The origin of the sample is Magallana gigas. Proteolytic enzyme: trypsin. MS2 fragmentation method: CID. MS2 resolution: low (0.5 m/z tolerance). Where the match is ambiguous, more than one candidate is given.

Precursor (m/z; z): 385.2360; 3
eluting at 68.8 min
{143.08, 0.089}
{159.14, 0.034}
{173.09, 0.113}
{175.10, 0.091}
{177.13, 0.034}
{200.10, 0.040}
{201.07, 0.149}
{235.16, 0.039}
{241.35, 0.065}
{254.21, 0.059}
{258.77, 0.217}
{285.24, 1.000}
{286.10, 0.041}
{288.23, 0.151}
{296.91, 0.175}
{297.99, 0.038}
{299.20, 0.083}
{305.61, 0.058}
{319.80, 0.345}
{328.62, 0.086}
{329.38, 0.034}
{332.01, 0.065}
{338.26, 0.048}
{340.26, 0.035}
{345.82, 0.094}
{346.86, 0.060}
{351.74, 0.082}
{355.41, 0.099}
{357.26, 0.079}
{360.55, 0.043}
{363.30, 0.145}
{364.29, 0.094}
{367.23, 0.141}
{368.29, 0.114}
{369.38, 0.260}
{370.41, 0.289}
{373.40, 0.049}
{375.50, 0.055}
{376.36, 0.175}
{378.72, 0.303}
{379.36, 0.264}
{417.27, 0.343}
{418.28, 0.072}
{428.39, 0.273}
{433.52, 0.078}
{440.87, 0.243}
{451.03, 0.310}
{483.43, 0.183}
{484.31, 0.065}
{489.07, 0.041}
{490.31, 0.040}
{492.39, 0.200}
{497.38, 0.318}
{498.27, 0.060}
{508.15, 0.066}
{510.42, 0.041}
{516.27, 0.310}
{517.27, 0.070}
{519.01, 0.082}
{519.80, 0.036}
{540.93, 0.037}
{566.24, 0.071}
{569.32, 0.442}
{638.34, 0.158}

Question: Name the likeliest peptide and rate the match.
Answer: SLPAISSPLIR 0.98

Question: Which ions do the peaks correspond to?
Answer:
285.24 → b6++
569.32 → b6
319.80 → b7-H2O++
379.36 → precursor-H2O+++
369.38 → b4
288.23 → y2
201.07 → b2
173.09 → a2
175.10 → y1
328.62 → b7++

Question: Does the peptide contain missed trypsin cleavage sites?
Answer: There are none.

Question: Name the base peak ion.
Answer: The peak at m/z 285.24 comes from b6++, that is, the first 6 residues (SLPAIS), charge 2+.

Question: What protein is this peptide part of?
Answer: DEAD/DEAH-box helicase domain-containing protein (A0A8W8KTZ8), residues 133 to 143.